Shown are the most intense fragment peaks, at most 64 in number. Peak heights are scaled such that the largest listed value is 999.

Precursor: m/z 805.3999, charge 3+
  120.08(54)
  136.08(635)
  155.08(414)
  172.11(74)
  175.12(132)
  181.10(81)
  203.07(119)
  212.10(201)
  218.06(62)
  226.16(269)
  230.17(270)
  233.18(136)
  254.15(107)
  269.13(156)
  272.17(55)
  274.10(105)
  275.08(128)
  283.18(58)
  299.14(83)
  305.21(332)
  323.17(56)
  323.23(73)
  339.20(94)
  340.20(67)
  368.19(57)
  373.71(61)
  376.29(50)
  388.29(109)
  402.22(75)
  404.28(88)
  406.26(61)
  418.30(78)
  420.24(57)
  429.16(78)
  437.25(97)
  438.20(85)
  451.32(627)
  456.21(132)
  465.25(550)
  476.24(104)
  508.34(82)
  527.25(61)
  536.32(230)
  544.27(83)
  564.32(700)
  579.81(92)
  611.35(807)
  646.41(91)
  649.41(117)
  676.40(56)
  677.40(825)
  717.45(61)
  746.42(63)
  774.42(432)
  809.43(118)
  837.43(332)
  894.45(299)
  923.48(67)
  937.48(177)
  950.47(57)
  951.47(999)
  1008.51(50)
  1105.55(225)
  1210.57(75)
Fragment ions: 136.08 (imm(Y)) | 155.08 (int GP) | 203.07 (int SD) | 212.10 (int GGP) | 218.06 (int C[Carbamidomethyl]G) | 254.15 (int PGV) | 269.13 (int GGPG) | 274.10 (int SDA) | 275.08 (int C[Carbamidomethyl]GG) | 305.21 (tag ion) | 437.25 (a1) | 451.32 (y1) | 456.21 (int PGVSD) | 465.25 (b1) | 527.25 (int PGVSDA) | 536.32 (a2) | 564.32 (b2) | 611.35 (y2) | 649.41 (a3) | 677.40 (b3) | 774.42 (y3) | 809.43 (a4) | 837.43 (b4) | 894.45 (b5) | 923.48 (a6) | 937.48 (y4) | 951.47 (b6) | 1008.51 (y5) | 1105.55 (b8) | 1210.57 (y7)
Possible sequences:
#1 [TMTpro]-C[Carbamidomethyl]VIC[Carbamidomethyl]GGPGVSDAYYC[Carbamidomethyl]K[TMTpro] 99%
PTMs: a TMTpro tag on the N-terminus, carbamidomethylation on C1, carbamidomethylation on C4, carbamidomethylation on C15 and a TMTpro tag on K16
Monoisotopic mass: 2413.1726 Da
Mass error: +2.2 ppm
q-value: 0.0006

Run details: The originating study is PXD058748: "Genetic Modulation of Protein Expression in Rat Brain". Biological source: Rattus norvegicus. The sample: material: whole brain. Protease: trypsin. Instrument: Orbitrap Fusion, HCD.